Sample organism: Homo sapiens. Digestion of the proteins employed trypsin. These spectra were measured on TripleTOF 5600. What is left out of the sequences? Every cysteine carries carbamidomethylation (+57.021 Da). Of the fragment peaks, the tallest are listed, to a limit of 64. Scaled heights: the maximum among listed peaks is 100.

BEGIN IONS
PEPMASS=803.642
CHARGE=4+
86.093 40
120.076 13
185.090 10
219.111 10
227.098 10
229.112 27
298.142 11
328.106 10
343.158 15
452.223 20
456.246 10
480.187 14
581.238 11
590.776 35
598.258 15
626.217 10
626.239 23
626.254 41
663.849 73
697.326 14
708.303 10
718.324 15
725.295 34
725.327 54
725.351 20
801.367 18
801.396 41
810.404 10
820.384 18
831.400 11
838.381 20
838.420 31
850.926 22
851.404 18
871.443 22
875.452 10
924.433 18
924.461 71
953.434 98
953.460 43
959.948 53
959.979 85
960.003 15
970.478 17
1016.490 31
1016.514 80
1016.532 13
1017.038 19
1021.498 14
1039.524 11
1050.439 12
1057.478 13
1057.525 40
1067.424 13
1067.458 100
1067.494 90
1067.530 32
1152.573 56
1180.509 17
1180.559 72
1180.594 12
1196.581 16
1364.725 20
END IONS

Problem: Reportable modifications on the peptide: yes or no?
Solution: Yes. What should be reported: cyclisation to pyroglutamate on the N-terminus.

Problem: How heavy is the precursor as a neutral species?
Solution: 3210.539 Da, i.e. (m/z − 1.00728) × 4.

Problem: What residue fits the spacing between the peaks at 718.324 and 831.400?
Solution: The two peaks differ by 113.076; this matches leucine or isoleucine (L/I), residue mass 113.084.

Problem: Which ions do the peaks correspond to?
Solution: 452.223 is y3, 718.324 is y5, 831.400 is y6, 1057.525 is y8, 663.849 is y10(2+), 801.367 is y12(2+), 850.926 is y13(2+), 924.433 is y14(2+), 959.979 is y15(2+), 1016.514 is y16(2+), 626.254 is b5, 725.327 is b6, 838.420 is b7, 953.434 is b8, 1067.458 is b9, 1180.559 is b10, 590.776 is b10(2+), 1196.581 is y9-NH3, 480.187 is b4-NH3, 708.303 is b6-NH3, 820.384 is b7-H2O, 1050.439 is b9-NH3, 598.258 is a5, 697.326 is a6, 219.111 is internal AF, 456.246 is internal LDNL

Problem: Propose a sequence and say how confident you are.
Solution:
  [Gln->pyro-Glu]-QNRDEVLDNLLAFVCDIRPEIHENYR (0.99)